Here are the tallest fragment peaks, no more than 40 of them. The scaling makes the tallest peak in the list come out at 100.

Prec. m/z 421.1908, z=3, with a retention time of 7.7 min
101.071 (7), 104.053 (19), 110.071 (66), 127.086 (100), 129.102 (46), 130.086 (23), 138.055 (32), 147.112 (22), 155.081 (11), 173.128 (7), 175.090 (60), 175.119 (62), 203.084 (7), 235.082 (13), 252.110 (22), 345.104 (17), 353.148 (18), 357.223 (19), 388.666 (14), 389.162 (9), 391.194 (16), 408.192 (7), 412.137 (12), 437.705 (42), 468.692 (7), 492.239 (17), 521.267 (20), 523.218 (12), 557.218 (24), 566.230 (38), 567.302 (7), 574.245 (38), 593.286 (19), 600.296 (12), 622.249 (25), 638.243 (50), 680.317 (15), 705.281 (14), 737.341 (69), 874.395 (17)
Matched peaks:
mz,ion
110.071,immonium H
175.119,y1
391.194,y3
412.137,int C(cam)NH
437.705,y8 2+
492.239,y4
566.230,y10-NH3 2+
593.286,y5
680.317,y6
737.341,y7
874.395,y8
Proposed sequence: IC(cam)NHGSTTTDR, 99%
Formula: C48H80N18O20S; Precursor mass error: -0.9 ppm; Share of listed intensity explained: 36%; Source protein: Ig-like domain-containing protein (MEDL_20310, A0A8S3RBK7); Position in protein: 216-226

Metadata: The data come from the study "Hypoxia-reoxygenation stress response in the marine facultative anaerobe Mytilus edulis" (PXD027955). Organism of origin: Mytilus edulis. Conditions of this sample: material: digestive gland mitochondria; extract: phosphoprotein enrichment; treatment: hypoxia-reoxygenation (10 min anoxia, 15 min reoxygenation). The digestion used trypsin. The instrument was Q Exactive.